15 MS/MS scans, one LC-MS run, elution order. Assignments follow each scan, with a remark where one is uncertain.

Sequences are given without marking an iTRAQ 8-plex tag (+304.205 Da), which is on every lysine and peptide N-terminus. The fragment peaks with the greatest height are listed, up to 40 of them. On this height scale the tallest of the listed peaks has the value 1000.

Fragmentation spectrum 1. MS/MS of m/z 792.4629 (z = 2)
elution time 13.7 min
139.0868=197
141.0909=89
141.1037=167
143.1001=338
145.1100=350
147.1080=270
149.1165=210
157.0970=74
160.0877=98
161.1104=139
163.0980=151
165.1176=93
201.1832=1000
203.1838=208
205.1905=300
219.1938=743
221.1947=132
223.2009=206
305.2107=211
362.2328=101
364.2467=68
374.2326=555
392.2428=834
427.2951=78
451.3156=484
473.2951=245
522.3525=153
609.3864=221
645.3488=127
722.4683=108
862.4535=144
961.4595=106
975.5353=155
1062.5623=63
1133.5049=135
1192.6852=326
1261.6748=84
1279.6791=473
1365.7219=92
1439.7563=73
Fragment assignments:
ion	m/z
y1 +K	451.3156
y2 +A	522.3525
y3 +S	609.3864
y4 +L	722.4683
y9	1192.6852
b1 +S	392.2428
b6	862.4535
b7 +L	975.5353
b8 +S	1062.5623
b4-H2O	645.3488
a1	364.2467
whole tag	305.2107
Assignment: SPSSQALSAK
Probability: 99%
Theoretical neutral mass: 1582.9140 Da

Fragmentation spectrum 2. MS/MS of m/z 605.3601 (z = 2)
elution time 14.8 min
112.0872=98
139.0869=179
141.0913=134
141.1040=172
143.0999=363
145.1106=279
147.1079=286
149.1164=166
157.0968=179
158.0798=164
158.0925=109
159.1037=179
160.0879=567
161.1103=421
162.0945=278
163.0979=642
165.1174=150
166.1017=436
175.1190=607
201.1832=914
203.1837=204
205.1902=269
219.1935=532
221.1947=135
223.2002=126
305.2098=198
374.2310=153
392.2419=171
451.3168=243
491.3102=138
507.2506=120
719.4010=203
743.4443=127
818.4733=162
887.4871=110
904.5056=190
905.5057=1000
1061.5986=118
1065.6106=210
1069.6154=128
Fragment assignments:
ion	m/z
y1 +R	175.1190
y5	507.2506
y7 +LV	719.4010
y8 +V	818.4733
b1 +S	392.2419
b2 +V	491.3102
y1-NH3	158.0925
imm. R-NH3	112.0872
whole tag	305.2098
Assignment: SVLVTGSSR
Probability: 90%
Theoretical neutral mass: 1208.7032 Da

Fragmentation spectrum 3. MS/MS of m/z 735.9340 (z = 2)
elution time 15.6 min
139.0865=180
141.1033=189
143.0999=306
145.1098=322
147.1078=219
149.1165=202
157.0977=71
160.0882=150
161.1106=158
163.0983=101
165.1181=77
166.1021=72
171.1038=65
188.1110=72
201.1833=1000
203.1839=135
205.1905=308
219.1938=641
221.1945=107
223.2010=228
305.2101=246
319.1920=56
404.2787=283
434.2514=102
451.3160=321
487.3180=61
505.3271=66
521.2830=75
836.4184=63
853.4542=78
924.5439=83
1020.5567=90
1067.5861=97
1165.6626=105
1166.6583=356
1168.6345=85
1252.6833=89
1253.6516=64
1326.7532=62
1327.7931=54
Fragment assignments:
ion	m/z
y1 +K	451.3160
y5	853.4542
y7 +TI	1067.5861
b1 +V	404.2787
b2 +T	505.3271
b7	1020.5567
b2-H2O	487.3180
whole tag	305.2101
Assignment: VTISGEEK
Probability: 98%
Theoretical neutral mass: 1469.8551 Da

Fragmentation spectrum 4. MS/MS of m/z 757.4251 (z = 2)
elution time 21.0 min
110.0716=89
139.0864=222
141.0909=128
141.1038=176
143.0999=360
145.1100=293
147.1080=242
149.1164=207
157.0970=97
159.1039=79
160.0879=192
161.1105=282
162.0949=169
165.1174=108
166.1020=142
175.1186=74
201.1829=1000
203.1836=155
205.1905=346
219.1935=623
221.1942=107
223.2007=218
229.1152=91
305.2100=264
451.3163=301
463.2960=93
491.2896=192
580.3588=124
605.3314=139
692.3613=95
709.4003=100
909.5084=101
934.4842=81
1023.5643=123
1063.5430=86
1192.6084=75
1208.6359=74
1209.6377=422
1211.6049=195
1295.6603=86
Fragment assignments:
ion	m/z
y1 +K	451.3163
y2 +E	580.3588
y3 +E	709.4003
y5 +SI	909.5084
y6 +N	1023.5643
b1 +W	491.2896
b2 +N	605.3314
b3 +S	692.3613
b5 +IE	934.4842
b6 +E	1063.5430
a1	463.2960
whole tag	305.2100
Assignment: WNSIEEK
Probability: 99%
Theoretical neutral mass: 1512.8398 Da

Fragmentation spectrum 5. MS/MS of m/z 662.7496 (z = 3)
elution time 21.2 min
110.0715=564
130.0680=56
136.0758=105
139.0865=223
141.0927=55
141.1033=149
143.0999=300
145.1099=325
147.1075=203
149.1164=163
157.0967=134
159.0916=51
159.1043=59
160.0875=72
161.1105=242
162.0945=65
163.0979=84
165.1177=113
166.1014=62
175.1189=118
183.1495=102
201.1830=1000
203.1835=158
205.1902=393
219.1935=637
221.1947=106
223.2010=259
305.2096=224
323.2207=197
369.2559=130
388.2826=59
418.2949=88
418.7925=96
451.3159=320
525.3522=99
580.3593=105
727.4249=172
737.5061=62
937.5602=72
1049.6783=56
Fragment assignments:
ion	m/z
y1 +K	451.3159
y2 +E	580.3593
y3 +F	727.4249
y5 +PL	937.5602
b1 +K	737.5061
b1++	369.2559
b2++ +V	418.7925
b4 +VN	1049.6783
b4++	525.3522
whole tag	305.2096
Assignment: KVVNPLFEK
Probability: 90%
Theoretical neutral mass: 1985.2442 Da

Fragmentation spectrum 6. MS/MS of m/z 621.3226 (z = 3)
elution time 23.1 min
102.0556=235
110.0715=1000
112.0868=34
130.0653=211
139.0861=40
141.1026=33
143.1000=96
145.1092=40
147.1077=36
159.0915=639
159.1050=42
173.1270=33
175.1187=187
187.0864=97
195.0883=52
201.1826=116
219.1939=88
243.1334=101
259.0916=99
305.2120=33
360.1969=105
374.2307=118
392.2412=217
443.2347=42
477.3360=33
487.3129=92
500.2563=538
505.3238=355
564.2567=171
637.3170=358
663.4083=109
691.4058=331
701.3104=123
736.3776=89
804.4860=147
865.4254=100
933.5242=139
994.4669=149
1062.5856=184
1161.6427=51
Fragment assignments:
ion	m/z
y1 +R	175.1187
y3 +AN	360.1969
y5 +GM[Oxidation]	564.2567
y6 +H	701.3104
b1 +S	392.2412
b2 +L	505.3238
b3 +W	691.4058
b4 +L	804.4860
b5 +E	933.5242
b6 +E	1062.5856
b7 +V	1161.6427
y4-CH4SO	443.2347
y5-CH4SO	500.2563
y6-CH4SO	637.3170
y7-CH4SO	736.3776
y8-CH4SO	865.4254
y9-CH4SO	994.4669
b2-H2O	487.3129
a2	477.3360
a3	663.4083
internal-HG	195.0883
internal-LE	243.1334
internal-EE	259.0916
imm. E	102.0556
imm. H	110.0715
imm. R-NH3	112.0868
imm. W	159.0915
whole tag	305.2120
Assignment: SLWLEEVHGM[Oxidation]ANR
Probability: 99%
Theoretical neutral mass: 1860.9459 Da

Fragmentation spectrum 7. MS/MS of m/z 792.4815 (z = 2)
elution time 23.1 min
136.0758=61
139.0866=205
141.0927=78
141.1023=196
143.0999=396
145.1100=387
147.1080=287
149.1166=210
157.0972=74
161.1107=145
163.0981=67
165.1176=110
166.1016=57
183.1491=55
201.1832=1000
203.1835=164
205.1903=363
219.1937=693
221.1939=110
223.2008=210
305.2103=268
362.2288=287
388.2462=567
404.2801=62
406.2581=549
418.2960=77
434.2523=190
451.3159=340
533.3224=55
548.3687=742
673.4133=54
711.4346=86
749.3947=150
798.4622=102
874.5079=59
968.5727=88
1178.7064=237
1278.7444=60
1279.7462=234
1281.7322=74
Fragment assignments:
ion	m/z
y1 +K	451.3159
b1 +E	434.2523
b4 +TVD	749.3947
a1	406.2581
whole tag	305.2103
Assignment: ETVDISLAK
Probability: 55%
Alternatives: anything else (45%)

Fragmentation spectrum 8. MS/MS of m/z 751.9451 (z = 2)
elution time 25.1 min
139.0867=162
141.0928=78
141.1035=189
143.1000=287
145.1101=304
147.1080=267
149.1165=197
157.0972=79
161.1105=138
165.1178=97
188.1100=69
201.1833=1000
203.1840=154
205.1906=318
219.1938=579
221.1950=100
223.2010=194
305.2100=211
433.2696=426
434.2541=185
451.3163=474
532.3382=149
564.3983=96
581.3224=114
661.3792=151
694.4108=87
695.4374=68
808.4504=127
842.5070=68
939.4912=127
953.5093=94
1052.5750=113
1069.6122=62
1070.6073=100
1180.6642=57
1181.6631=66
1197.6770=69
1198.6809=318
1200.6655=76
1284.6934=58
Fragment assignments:
ion	m/z
y1 +K	451.3163
y2 +I	564.3983
y3 +M	695.4374
y4 +F	842.5070
y6 +VE	1070.6073
b1 +Q	433.2696
b2 +V	532.3382
b3 +E	661.3792
b4 +F	808.4504
b5 +M	939.4912
b6 +I	1052.5750
whole tag	305.2100
Assignment: QVEFMIK
Probability: 99%
Theoretical neutral mass: 1501.8788 Da

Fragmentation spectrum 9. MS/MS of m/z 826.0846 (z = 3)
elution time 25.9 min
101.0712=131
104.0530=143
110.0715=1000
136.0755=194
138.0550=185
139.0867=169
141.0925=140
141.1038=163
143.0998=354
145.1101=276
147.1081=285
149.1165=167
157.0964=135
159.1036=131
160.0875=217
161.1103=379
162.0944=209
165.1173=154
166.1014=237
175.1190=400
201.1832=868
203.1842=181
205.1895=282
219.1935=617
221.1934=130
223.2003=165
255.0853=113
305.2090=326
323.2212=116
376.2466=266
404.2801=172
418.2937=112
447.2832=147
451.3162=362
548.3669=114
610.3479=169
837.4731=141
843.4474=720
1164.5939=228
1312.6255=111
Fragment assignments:
ion	m/z
y1 +R	175.1190
y8	843.4474
y11 +PSH	1164.5939
b1 +A	376.2466
b2 +A	447.2832
b3 +Y	610.3479
b5 +LN	837.4731
b9	1312.6255
imm. Q	101.0712
imm. M	104.0530
imm. H	110.0715
imm. Y	136.0755
whole tag	305.2090
Assignment: AAYLNMTQDPSHPAMALNAR
Probability: 90%
Theoretical neutral mass: 2475.2306 Da

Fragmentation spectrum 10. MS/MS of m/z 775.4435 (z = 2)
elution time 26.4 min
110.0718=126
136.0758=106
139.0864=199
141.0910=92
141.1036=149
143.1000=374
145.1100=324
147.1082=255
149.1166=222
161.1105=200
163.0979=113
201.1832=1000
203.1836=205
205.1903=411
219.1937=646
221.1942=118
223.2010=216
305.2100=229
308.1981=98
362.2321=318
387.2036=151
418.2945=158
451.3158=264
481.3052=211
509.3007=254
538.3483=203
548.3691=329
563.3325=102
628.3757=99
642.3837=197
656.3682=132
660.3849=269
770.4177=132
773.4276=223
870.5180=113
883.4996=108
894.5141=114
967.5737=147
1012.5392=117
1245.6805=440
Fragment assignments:
ion	m/z
y1 +K	451.3158
y2 +S	538.3483
y6	894.5141
b1 +G	362.2321
b2 +F	509.3007
b3 +F	656.3682
b5 +GG	770.4177
b6 +L	883.4996
b7 +E	1012.5392
a2	481.3052
a3	628.3757
whole tag	305.2100
Assignment: GFFGGLESK
Probability: 99%
Theoretical neutral mass: 1548.8762 Da

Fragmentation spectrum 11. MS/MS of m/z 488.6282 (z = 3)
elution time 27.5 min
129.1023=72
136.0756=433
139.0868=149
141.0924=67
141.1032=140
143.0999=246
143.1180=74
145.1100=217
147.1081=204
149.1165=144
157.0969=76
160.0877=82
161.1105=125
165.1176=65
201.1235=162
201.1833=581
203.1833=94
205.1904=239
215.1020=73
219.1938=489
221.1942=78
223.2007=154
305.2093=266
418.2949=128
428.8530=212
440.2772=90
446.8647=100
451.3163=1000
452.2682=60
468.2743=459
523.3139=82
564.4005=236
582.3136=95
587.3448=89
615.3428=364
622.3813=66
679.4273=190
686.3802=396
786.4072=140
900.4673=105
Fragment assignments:
ion	m/z
y1 +K	451.3163
y2 +L	564.4005
y3 +D	679.4273
b1 +Y	468.2743
b2 +F	615.3428
b3 +A	686.3802
b5 +VD	900.4673
a1	440.2772
a2	587.3448
internal-VD	215.1020
imm. Y	136.0756
whole tag	305.2093
Assignment: YFAVDLK
Probability: 99%
Theoretical neutral mass: 1462.8645 Da

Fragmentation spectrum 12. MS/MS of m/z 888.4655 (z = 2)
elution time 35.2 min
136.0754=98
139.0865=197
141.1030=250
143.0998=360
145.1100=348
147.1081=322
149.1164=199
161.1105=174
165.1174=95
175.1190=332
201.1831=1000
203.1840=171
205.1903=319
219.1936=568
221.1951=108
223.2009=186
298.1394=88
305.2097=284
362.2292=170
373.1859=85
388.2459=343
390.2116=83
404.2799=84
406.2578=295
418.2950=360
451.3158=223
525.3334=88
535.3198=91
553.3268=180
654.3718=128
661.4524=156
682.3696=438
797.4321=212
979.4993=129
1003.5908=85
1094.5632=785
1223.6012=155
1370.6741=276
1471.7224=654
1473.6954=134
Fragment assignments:
ion	m/z
y1 +R	175.1190
y3 +NT	390.2116
y6 +FFI	797.4321
y9 +PAE	1094.5632
y10 +E	1223.6012
y11 +F	1370.6741
b1 +T	406.2578
b2 +F	553.3268
b3 +E	682.3696
b6 +PAE	979.4993
y3-NH3	373.1859
b2-H2O	535.3198
a2	525.3334
a3	654.3718
internal-EPA	298.1394
whole tag	305.2097
Assignment: TFEPAEFFINTR
Probability: 99%
Theoretical neutral mass: 1774.9197 Da

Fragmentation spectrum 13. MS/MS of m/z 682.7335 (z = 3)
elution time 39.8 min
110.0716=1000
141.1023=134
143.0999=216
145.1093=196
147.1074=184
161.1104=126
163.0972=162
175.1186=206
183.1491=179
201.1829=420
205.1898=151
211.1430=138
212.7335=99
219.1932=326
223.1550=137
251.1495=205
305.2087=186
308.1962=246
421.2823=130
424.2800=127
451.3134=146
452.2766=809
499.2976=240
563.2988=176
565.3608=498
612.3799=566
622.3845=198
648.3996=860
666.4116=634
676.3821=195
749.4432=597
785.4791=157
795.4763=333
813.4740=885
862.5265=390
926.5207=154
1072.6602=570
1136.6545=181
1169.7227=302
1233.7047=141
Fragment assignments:
ion	m/z
y1 +R	175.1186
y4 +QLM[Oxidation]	563.2988
y5 +L	676.3821
y7 +LH	926.5207
y9 +PI	1136.6545
y10 +P	1233.7047
b1 +F	452.2766
b2 +L	565.3608
b3 +T	666.4116
b4 +F	813.4740
y4-CH4SO	499.2976
y5-CH4SO	612.3799
y6-CH4SO	749.4432
y7-CH4SO	862.5265
y9-CH4SO	1072.6602
b3-H2O	648.3996
b4-H2O	795.4763
a1	424.2800
a4	785.4791
internal-PI-CO	183.1491
internal-PI	211.1430
internal-LH-CO	223.1550
internal-LH	251.1495
internal-PPI	308.1962
internal-PPIL	421.2823
imm. H	110.0716
whole tag	305.2087
Assignment: FLTFPPILHLQLM[Oxidation]R
Probability: 99%
Theoretical neutral mass: 2045.1803 Da

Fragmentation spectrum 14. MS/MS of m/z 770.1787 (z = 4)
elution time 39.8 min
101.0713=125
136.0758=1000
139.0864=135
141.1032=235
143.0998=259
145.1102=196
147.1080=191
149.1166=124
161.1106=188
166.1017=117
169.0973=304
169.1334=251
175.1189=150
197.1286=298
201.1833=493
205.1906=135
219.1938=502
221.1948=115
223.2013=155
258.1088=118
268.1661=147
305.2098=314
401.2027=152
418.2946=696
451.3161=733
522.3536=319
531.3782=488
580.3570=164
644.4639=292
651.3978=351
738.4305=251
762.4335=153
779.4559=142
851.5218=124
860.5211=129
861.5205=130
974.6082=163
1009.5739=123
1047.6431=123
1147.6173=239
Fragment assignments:
ion	m/z
y1 +K	451.3161
y2 +A	522.3536
y3 +E	651.3978
y4 +Q	779.4559
b1 +I	418.2946
b2 +I	531.3782
b3 +I	644.4639
b8	1147.6173
y4-NH3	762.4335
imm. Q	101.0713
whole tag	305.2098
Assignment: IIITGDDDVDQEQALAIAIQEAK
Probability: 90%
Theoretical neutral mass: 3076.6753 Da

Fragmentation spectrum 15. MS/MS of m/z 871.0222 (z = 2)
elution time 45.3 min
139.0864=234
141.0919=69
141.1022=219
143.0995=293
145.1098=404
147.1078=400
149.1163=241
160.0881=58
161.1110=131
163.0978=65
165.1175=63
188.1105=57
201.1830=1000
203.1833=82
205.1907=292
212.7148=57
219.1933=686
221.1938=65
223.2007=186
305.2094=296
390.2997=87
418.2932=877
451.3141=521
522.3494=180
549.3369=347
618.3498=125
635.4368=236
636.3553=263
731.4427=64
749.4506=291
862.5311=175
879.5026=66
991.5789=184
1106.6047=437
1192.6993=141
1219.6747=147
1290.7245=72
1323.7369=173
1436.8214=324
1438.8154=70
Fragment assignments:
ion	m/z
y1 +K	451.3141
y2 +A	522.3494
y3 +L	635.4368
y5 +ED	879.5026
y8 +SLL	1192.6993
y9 +M	1323.7369
b1 +L	418.2932
b2 +M	549.3369
b3 +S	636.3553
b4 +L	749.4506
b5 +L	862.5311
b6 +E	991.5789
b7 +D	1106.6047
b8 +L	1219.6747
b9 +A	1290.7245
b3-H2O	618.3498
b4-H2O	731.4427
a1	390.2997
whole tag	305.2094
Assignment: LMSLLEDLAK
Probability: 99%
Theoretical neutral mass: 1740.0317 Da

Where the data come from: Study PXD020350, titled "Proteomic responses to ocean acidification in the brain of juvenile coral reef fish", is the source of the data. Taxon: Acanthochromis polyacanthus. The sample: material: whole brain; time: juvenile, 5 weeks old; extract: protein, tryptic peptides, SCX fractionated; mixed channels: control and elevated CO2 (short-term, long-term, inter-generational) for sensitive and tolerant parental phenotypes. Cleaved with trypsin. Note that the instrument was Q Exactive HF.